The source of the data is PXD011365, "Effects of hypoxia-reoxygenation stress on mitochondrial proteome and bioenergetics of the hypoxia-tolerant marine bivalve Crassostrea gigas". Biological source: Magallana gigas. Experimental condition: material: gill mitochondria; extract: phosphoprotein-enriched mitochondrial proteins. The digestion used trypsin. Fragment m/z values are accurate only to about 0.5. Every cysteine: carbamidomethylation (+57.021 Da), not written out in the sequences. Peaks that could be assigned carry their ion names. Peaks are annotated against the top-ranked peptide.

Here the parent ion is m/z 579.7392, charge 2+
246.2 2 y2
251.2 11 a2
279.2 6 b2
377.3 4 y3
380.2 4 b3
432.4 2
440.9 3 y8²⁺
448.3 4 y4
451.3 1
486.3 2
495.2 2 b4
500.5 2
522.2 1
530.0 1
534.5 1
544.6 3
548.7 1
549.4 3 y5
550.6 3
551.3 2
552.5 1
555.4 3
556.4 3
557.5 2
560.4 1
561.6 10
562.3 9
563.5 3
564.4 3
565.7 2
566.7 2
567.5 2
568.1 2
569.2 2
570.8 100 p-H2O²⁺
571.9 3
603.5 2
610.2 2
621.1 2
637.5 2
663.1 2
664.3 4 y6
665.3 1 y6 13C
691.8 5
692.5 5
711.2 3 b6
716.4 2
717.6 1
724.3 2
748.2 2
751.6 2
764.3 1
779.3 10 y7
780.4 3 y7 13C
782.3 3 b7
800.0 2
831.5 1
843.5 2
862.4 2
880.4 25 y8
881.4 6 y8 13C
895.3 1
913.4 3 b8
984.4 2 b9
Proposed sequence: DYTDDTAMAR, very strong, 99%
PTMs: none
Precursor error: -1.8 ppm
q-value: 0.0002
Residues the ladder does not order: D1-Y2